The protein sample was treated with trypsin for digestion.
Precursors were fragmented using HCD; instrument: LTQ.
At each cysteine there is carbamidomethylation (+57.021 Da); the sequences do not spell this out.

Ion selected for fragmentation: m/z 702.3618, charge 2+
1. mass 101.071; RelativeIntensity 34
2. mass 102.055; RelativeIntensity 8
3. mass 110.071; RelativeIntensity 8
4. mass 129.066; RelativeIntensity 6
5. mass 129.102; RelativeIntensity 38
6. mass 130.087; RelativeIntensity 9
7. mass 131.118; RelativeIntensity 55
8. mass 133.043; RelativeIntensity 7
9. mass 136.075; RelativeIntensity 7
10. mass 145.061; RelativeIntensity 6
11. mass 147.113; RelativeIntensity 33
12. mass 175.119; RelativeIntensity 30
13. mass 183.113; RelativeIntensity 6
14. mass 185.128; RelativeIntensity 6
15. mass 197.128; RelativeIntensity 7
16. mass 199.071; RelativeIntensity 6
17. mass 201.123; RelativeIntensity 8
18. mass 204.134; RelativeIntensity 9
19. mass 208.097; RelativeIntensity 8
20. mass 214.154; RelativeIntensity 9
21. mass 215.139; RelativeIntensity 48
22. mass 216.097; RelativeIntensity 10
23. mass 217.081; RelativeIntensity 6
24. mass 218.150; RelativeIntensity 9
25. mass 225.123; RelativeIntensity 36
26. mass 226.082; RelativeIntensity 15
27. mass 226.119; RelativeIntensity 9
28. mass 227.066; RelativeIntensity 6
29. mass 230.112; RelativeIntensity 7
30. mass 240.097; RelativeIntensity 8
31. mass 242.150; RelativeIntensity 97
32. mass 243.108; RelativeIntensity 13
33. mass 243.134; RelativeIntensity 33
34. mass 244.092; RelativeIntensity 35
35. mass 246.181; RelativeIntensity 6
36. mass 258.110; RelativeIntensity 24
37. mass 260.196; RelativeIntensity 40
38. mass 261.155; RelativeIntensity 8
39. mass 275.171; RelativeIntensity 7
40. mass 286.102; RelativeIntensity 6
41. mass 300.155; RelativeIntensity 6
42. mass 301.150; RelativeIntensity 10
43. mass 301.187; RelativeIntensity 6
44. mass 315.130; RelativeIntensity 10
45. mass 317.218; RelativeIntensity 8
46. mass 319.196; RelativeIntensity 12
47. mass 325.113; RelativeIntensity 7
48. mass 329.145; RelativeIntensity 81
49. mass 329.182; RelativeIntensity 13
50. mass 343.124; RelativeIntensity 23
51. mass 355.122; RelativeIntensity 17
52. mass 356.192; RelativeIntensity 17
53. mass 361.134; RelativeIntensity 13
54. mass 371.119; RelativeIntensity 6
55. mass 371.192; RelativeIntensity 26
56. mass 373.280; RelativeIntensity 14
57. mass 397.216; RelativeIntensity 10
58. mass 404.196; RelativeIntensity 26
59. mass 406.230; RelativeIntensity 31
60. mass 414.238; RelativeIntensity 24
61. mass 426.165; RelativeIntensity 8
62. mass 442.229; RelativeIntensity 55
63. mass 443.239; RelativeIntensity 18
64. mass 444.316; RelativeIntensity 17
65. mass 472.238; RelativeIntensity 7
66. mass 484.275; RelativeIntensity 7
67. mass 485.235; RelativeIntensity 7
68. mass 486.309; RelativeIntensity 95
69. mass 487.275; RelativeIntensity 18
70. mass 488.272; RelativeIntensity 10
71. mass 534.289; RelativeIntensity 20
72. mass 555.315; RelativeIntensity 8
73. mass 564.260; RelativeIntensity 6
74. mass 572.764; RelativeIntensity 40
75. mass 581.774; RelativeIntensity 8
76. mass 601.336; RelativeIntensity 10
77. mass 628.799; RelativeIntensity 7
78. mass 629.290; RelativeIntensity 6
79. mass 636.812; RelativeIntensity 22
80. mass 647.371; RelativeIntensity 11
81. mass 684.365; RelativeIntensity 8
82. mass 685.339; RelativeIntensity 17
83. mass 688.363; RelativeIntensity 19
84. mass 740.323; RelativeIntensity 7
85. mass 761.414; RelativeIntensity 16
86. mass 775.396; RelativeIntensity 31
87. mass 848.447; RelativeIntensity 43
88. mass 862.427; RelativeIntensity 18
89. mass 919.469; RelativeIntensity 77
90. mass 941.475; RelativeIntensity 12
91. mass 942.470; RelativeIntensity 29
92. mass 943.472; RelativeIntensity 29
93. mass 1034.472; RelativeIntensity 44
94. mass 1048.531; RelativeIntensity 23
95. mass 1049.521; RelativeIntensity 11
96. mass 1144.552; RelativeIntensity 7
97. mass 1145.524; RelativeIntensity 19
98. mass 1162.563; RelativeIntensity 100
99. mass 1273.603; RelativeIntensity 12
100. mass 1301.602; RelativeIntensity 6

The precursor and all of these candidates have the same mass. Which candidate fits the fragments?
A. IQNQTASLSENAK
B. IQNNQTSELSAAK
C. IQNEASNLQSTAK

IQNEASNLQSTAK, choice C. Ion matches (b and y): 7 for A, 6 for B and 13 for C.

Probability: 0.99
Fragment ions: 147.113 y1, 218.150 y2, 319.196 y3, 406.230 y4, 534.289 y5, 647.371 y6, 761.414 y7, 848.447 y8, 1048.531 y10, 1162.563 y11, 242.150 b2, 356.192 b3, 485.235 b4, 129.102 y1-18, 130.087 y1-17, 201.123 y2-17, 301.187 y3-18, 1144.552 y11-18, 1273.603 y12-17, 636.812 y12-18^2, 225.123 b2-17, 740.323 b7-17, 214.154 a2, 315.130 internal NEA, 329.182 internal LQS, 101.071 imm Q, 102.055 imm E
Apparently also in the isolation window: LEQDGSSSDPTLR (2+), giving 175.119 y1, 243.134 b2, 371.192 b3, 688.363 y6, 775.396 y7, 862.427 y8, 1034.472 y10